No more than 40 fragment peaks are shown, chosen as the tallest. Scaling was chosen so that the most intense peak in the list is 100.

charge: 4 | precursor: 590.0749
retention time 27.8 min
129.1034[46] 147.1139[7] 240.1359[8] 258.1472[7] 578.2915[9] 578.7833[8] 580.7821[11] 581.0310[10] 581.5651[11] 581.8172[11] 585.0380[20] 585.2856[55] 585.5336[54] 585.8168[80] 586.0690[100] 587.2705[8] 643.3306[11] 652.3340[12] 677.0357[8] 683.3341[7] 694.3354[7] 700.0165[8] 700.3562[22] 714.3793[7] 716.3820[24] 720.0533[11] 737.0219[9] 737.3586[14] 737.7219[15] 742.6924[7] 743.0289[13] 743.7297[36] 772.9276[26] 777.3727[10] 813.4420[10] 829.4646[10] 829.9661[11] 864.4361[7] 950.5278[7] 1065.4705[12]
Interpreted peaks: parent-NH3(4+) 13C (586.0690), parent-NH3(4+) (585.8168), y1-H2O (129.1034), y18(3+) (743.7297), y12(2+) (772.9276), y11(2+) (716.3820), b6 (700.3562), b18(3+) (737.7219), y10(2+) (652.3340), y13(2+) 13C (829.9661), y17(3+) (720.0533), y10-H2O(2+) (643.3306), b7 (813.4420), y13(2+) (829.4646), b5 (587.2705), y16(3+) (677.0357), y2-H2O (258.1472), y1 (147.1139), b6-NH3 (683.3341), y15(2+) (950.5278)
Putative peptide: KAEEELLLKEKQEQEKQEK, 99%
Modifications: none
Monoisotopic mass: 2356.2486 Da
Precursor error: +9.3 ppm
Share of listed intensity explained: 61%
Cleavages seen: 10 of 18
Organism: Homo sapiens
Neutral mass: 2356.270 Da
Order not shown by the fragments: E10-E18

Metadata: This one is from Homo sapiens. Digestion of the proteins employed trypsin. Method used for fragmentation: HCD.